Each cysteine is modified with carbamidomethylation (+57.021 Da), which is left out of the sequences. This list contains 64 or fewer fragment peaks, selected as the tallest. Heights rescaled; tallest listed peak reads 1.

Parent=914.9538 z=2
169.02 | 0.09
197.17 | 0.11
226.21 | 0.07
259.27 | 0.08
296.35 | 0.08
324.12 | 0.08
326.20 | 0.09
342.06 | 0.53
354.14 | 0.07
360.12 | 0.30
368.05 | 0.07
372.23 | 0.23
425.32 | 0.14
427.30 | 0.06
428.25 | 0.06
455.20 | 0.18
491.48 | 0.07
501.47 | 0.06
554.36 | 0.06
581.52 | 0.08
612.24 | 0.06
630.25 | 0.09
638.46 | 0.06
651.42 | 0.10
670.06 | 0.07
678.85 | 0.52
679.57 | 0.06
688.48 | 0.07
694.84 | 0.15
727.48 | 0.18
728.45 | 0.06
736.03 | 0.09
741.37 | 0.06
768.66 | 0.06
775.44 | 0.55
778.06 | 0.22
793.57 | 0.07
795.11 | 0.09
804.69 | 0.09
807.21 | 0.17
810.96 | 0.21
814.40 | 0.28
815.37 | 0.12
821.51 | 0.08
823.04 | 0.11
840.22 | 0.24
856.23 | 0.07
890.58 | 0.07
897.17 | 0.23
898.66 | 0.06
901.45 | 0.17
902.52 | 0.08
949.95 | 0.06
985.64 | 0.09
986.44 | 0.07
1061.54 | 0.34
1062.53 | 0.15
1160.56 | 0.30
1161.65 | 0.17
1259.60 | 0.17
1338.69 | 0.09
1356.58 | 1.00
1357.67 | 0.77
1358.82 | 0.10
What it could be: {"EETLPVVCSSPEEPKK": 0.99}
Modified residues: only the fixed ones; Elemental formula: C78H129N19O29S; Theoretical neutral mass: 1827.8924 Da; Backbone bonds with an ion: 12 of 15; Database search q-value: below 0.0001; Measured neutral mass: 1827.893 Da; Stretches of unproven order: P14-K16
Ions assigned:
| m/z | ion |
|---|---|
| 372.23 | y3 |
| 501.47 | y4 |
| 630.25 | y5 |
| 727.48 | y6 |
| 814.40 | y7 |
| 901.45 | y8 |
| 1061.54 | y9 |
| 1160.56 | y10 |
| 1259.60 | y11 |
| 1356.58 | y12 |
| 678.85 | y12^2+ |
| 259.27 | b2 |
| 360.12 | b3 |
| 354.14 | y3-18 |
| 612.24 | y5-18 |
| 1338.69 | y12-18 |
| 342.06 | b3-18 |
| 455.20 | b4-18 |
| 651.42 | b6-18 |
| 728.45 | y6 13C |
| 815.37 | y7 13C |
| 902.52 | y8 13C |
| 1062.53 | y9 13C |
| 1161.65 | y10 13C |
| 1357.67 | y12 13C |

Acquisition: The sample under study is from Arabidopsis thaliana. Conditions of this sample: treatment: CLE45 peptide; material: roots; dose: 20 nM; time: 3 h treatment; extract: anti-GFP immunoprecipitate, gel lane 15-250 kDa. The proteins underwent trypsin digestion. Instrument | Orbitrap Fusion. MS2 resolution: low (0.5 m/z tolerance).